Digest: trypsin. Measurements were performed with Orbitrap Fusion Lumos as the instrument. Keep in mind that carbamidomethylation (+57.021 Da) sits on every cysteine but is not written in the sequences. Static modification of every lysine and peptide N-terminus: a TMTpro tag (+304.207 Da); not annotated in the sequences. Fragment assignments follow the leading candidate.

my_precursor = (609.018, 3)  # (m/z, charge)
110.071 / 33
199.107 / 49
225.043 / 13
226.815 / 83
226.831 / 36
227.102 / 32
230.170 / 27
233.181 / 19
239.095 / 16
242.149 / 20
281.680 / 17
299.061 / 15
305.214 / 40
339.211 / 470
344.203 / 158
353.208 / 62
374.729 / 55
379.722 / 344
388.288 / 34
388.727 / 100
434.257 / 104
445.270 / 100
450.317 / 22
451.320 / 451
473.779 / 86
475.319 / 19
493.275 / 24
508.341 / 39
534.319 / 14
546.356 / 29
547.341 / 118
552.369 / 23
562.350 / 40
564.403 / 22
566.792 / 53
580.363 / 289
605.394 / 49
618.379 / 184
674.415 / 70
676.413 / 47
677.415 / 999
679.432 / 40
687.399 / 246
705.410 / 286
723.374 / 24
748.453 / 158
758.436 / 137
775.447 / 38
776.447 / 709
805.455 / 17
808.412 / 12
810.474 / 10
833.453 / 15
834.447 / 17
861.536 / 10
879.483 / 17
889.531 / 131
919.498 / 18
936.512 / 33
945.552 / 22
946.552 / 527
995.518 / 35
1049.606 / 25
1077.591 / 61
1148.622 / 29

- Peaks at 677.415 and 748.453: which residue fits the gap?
  The gap is 71.038, which matches alanine (A), residue mass 71.037.

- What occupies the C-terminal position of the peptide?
  It is lysine (K).

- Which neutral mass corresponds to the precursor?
  1824.032 Da, i.e. (m/z − 1.00728) × 3.

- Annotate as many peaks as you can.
  int. PE-CO at 199.11; int. PE at 227.10; int. ALG at 242.15; y2-H2O++ at 281.68; whole tag at 305.21; y3++ at 339.21; y4++ at 374.73; b1 at 434.26; y1 at 451.32; b2 at 547.34; y2-H2O at 562.35; y2 at 580.36; b3 at 618.38; y3 at 677.42; b4-H2O at 687.40; b4 at 705.41; y4 at 748.45; b5-H2O at 758.44; b5 at 776.45; a6 at 861.54; b6 at 889.53; y6 at 936.51; b7 at 946.55; y7 at 1049.61; b8 at 1077.59; b9 at 1148.62

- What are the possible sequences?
  ELASALGMAPEK (prob. 0.99)
Likely co-fragmented peptide: AVAAGMNPMDLK, charge 3, m/z 609.34; its peaks: b2 at 475.32; b3 at 546.36; y2 at 564.40; b5 at 674.42; y3 at 679.43; b6 at 805.46; y4 at 810.47; b7 at 919.50